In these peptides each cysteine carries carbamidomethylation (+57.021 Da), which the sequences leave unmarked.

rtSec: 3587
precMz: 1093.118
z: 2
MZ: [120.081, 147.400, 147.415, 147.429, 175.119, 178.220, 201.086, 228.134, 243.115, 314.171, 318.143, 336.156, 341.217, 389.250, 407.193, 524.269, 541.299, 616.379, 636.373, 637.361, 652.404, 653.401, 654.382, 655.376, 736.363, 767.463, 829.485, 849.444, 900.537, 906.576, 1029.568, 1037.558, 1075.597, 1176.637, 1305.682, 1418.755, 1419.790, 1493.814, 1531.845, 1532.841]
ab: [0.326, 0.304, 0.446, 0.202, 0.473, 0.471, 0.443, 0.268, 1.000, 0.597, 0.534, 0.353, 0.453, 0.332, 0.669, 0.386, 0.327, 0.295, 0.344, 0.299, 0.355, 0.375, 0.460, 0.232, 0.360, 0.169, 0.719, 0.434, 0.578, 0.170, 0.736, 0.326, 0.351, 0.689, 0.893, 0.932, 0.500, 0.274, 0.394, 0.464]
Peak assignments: [(120.08, "immonium F"), (175.12, "y1"), (201.09, "b2"), (228.13, "int. IN"), (314.17, "b3"), (341.22, "int. IIN"), (389.25, "y3"), (524.27, "b5-NH3"), (541.30, "b5"), (616.38, "y5"), (636.37, "b6-H2O"), (637.36, "b6-NH3"), (654.38, "b6"), (655.38, "b6 iso1"), (767.46, "b7"), (829.49, "y7"), (1029.57, "y9"), (1176.64, "y10"), (1305.68, "y11"), (1418.76, "y12"), (1531.85, "y13"), (1532.84, "y13 iso1")]
Sequence: EAIINLLLEFEANVNILTR
Certainty: confident
Modified residues: none
Molecular formula: C99H165N25O30
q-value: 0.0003
Order taken from the database: E1-A2, I4-N5, E11-A12, N13-V14, N15-I16, L17-T18

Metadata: Experimental condition: run type: standard; material: synthetic tryptic peptide pool. Fragmentation: HCD; instrument: Orbitrap Fusion ETD. No biological sample was used; the peptides were synthesised.